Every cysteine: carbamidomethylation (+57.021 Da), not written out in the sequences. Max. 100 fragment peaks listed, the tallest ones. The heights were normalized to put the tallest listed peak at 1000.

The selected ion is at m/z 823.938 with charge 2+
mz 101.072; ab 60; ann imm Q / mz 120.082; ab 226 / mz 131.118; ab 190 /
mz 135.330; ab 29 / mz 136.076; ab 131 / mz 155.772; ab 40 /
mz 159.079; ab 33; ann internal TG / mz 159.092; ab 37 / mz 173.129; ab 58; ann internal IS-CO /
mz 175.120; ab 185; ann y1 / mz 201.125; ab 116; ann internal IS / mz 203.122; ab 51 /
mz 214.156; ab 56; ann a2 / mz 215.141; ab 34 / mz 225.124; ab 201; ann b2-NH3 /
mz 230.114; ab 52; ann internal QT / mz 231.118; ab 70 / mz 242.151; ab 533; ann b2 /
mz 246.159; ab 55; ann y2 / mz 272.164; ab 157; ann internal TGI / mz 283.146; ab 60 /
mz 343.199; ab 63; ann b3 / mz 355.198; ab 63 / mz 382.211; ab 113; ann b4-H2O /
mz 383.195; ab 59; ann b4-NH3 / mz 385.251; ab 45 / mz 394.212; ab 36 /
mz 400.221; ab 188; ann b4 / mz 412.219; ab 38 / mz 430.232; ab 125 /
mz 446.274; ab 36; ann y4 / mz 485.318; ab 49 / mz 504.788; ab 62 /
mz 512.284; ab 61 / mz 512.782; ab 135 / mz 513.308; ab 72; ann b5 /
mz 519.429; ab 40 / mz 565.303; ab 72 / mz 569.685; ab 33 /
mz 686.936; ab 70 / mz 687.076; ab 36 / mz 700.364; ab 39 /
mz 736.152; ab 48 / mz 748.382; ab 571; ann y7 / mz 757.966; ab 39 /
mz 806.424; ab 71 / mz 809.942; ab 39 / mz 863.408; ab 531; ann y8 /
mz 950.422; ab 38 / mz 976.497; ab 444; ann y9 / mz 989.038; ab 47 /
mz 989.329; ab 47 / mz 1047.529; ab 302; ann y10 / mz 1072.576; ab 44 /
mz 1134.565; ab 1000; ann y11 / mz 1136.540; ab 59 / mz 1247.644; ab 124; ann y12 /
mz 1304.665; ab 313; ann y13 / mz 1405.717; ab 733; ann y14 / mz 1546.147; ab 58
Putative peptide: IQTGISAIDGMNSIAR
Assignment confidence: very strong
Mods: none | Organism: Homo sapiens | Precursor neutral mass: 1645.861 Da

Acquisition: Taxon: Homo sapiens. Experimental condition: method: Q Exactive, LC-MS/MS. Acquired with HCD fragmentation.